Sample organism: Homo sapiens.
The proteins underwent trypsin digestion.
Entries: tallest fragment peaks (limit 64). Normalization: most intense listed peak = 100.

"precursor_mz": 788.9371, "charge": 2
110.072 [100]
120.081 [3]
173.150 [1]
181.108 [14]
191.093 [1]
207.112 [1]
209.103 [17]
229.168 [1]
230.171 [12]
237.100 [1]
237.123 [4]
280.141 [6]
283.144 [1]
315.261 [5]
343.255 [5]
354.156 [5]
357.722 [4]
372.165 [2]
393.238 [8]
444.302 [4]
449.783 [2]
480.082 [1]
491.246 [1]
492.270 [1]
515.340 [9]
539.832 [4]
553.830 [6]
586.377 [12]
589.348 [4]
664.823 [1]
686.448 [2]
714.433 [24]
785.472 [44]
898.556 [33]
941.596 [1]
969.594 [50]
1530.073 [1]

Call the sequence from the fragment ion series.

Neutral mass 1575.860 Da (precursor m/z 788.9371, 2+).

The b series is read from the N-terminus and starts from a proton (1.007):
b1 343.255: +342.248 = L/I with the terminal +229.16
b2 444.302: +101.047 = T
b3 515.340: +71.038 = A
b4 586.377: +71.037 = A
b5 714.433: +128.056 = Q
b6 785.472: +71.039 = A
b7 898.556: +113.084 = L/I
b8 969.594: +71.038 = A
From the final b ion to the full peptide (MH+, water subtracted): 589.26 = a gap of unknown composition

The steps fix (+229.16)-LTAAQALA[589.26], where a mass stands for residues that they leave open. L = Leu or Ile.

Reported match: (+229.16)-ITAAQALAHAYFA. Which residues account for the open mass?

The gap of 589.26 is HAYFA, calculated 589.265.
The whole peptide comes to 1575.861 Da, against 1575.860 measured.

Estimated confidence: very strong, 99%
Peak assignments: 110.072 immonium H | 120.081 immonium F | 181.108 AH-28 internal | 209.103 AH internal | 230.171 intact tag | 237.123 y2 | 280.141 AHA internal | 315.261 a1 | 343.255 b1 | 372.165 HAY internal | 444.302 b2 | 515.340 b3 | 553.830 b9^2 | 586.377 b4 | 589.348 b10^2 | 714.433 b5 | 785.472 b6 | 898.556 b7 | 941.596 a8 | 969.594 b8